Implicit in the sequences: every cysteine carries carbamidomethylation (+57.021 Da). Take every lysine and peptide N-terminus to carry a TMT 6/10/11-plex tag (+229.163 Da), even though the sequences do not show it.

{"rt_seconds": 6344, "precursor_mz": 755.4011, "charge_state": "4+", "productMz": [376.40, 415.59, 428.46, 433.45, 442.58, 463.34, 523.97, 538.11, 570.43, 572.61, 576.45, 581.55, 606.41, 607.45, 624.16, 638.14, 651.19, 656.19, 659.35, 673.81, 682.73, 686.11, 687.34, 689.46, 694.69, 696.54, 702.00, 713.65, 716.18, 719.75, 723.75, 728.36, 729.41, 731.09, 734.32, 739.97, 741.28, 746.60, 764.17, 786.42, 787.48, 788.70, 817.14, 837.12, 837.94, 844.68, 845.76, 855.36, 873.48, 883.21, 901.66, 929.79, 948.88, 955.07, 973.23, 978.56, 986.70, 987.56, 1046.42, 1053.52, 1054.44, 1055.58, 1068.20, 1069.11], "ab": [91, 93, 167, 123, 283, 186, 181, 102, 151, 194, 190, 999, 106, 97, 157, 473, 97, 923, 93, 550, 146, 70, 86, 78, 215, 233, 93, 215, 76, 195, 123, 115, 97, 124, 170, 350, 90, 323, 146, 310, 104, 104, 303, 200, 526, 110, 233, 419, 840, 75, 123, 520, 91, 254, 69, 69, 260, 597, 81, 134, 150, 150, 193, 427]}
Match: VNESSHYDLAFTDVHFKPGQIR
Conf.: very high, 99%
Elemental formula: C131[13C]8H210N34[15N]2O39
Theoretical neutral mass: 3017.5765 Da
Explained intensity: 46%
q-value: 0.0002
Protein: Tripeptidyl-peptidase 2 (TPP2, P29144)
Residues: 639-660
Protein's organism: Homo sapiens
Precursor neutral mass: 3017.575 Da
Order not fixed by the main ion series: V1-S4, S5-H6, V14-H15, F16-K17, P18-R22
Identified fragments: y5 at 570.43, y9 2+ at 656.19, y10 2+ at 713.65, y11 2+ at 764.17, y12 2+ at 837.94, y13 2+ at 873.48, y14 2+ at 929.79, b4 at 659.35, b6 at 883.21, b7 2+ at 523.97, b8 2+ at 581.55, b9 2+ at 638.14, b10 2+ at 673.81, b13 2+ at 855.36, b15 2+ at 973.23, b5-H2O at 728.36, b5 or b11 2+ at 746.60, b7 or b16 2+ at 1046.42

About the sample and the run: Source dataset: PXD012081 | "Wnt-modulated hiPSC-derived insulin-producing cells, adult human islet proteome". Origin (species): Homo sapiens. Recorded for this sample: run type: fraction series; material: hiPSC-derived pancreatic endocrine cells and adult pancreatic islets (mixed in TMT pool); extract: basic pH reversed-phase peptide fraction. Enzymatic digestion was performed using trypsin. Mass spectrometer Orbitrap Fusion, fragmentation CID. Fragment masses are of low resolution, good to about 0.5 m/z.